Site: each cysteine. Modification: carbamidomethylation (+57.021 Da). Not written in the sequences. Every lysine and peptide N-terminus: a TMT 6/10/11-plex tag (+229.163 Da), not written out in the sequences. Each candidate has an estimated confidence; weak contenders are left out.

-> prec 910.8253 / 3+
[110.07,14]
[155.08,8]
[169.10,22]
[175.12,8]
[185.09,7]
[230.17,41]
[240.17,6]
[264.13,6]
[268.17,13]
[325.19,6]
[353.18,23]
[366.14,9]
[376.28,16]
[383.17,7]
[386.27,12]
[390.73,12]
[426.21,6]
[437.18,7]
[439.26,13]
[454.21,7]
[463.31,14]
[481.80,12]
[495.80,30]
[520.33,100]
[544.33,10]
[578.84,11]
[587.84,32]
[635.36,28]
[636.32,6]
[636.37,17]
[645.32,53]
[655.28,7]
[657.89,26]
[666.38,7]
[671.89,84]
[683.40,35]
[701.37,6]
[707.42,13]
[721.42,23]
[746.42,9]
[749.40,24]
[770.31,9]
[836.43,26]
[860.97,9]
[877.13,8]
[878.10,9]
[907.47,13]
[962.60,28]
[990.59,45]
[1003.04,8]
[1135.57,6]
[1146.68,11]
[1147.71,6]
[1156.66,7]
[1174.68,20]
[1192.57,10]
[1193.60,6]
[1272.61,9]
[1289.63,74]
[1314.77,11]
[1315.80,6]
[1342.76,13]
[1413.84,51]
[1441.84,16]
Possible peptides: {"RPAEPPLPSPAVPGGGNASNNGSK selected as M+1": "90%"}
Modified residues: only the fixed ones | Share of listed intensity explained: 64% | Backbone bonds with an ion: 13 of 23
Annotation:
* 520.33 = y3
* 671.89 = b11++
* 1413.84 = a12
* 990.59 = b7
* 230.17 = whole tag
* 683.40 = b4
* 587.84 = b9++
* 495.80 = b7++
* 962.60 = a7
* 353.18 = PSPA internal
* 721.42 = b12++
* 169.10 = PA internal
* 1174.68 = b9
* 636.37 = b10++
* 1441.84 = b12
* 376.28 = y1
* 463.31 = y2
* 1342.76 = b11
* 439.26 = b6++
* 268.17 = PAV internal
* 386.27 = b1
* 390.73 = b5++
* 578.84 = b9-H2O++
* 1146.68 = a9
* 1314.77 = a11
* 544.33 = b8++
* 155.08 = PG internal
* 383.17 = PGGGN internal
* 185.09 = PS internal
* 1156.66 = b9-H2O
* 666.38 = b4-NH3
* 454.21 = PGGGNA internal
* 636.32 = y12-NH3++
* 325.19 = AVPG internal

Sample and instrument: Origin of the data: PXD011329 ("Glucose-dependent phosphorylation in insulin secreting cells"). The material is from Rattus norvegicus. Conditions of this sample: strain: INS-1E; material: cell lysate; medium: Krebs-Ringer bicarbonate HEPES buffer; extract: TiO2 phosphopeptide-enriched; multiplexed conditions: high glucose 16.7 mM and low glucose 2.5 mM at 5, 30 and 60 min. The protein sample was treated with trypsin for digestion. Run on LTQ Orbitrap Elite.